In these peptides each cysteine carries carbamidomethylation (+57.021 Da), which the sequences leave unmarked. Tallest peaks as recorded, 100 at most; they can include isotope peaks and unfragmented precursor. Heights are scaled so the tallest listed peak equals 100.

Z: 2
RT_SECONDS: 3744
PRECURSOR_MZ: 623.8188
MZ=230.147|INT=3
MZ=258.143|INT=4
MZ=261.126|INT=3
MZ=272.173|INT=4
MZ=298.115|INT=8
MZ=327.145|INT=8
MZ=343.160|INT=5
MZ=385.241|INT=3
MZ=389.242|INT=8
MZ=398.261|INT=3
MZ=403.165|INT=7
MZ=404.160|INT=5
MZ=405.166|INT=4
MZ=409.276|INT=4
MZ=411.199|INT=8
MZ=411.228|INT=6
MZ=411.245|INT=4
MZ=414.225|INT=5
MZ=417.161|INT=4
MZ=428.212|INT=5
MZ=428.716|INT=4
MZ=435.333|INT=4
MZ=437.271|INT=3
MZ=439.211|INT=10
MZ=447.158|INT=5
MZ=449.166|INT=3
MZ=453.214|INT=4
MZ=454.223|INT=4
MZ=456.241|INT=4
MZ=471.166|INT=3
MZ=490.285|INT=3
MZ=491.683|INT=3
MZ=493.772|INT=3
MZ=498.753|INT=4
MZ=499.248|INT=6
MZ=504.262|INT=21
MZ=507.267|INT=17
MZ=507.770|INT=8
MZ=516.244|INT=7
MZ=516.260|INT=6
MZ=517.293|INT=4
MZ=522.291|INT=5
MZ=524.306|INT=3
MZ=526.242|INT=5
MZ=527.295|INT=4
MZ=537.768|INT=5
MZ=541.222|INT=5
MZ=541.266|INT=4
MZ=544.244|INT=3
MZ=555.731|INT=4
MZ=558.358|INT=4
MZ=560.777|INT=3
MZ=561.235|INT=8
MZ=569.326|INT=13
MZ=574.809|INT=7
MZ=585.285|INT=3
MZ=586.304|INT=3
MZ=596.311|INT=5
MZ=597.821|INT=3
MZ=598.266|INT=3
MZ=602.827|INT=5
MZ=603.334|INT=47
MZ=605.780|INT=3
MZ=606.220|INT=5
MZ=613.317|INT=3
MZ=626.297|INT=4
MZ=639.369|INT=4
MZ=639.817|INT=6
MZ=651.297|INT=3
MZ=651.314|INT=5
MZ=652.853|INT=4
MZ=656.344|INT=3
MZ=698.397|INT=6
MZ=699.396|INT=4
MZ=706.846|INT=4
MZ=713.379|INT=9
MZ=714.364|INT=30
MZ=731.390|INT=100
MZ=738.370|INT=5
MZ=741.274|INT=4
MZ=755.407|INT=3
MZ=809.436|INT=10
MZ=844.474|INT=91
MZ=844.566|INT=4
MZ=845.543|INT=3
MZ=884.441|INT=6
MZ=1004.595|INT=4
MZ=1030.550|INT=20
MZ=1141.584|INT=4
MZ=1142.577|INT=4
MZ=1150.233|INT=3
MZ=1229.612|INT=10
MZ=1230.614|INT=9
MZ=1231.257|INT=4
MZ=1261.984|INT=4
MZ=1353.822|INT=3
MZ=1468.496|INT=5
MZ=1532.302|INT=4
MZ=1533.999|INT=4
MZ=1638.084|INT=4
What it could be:
1) SEWLQVDLEK (0.99)
PTMs: none; Precursor error: -0.9 ppm; Bond coverage: 6 of 9; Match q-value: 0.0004
Ions assigned: {"258.143": "y2-H2O", "343.160": "internal QVD", "389.242": "y3", "403.165": "b3", "414.225": "y7-NH3 2+", "456.241": "internal LQVD", "504.262": "y4", "507.267": "y8-NH3 2+", "507.770": "y8-NH3 2+ isotope", "516.244": "b4", "527.295": "internal WLQV", "586.304": "y5-NH3", "603.334": "y5", "626.297": "b5-H2O", "713.379": "y6-H2O", "714.364": "y6-NH3", "731.390": "y6", "844.474": "y7", "1030.550": "y8", "1141.584": "y9-H2O", "1142.577": "y9-NH3"}

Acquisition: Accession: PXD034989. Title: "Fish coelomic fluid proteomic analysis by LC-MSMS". Peptides were produced with trypsin as the protease. Source instrument: timsTOF Pro.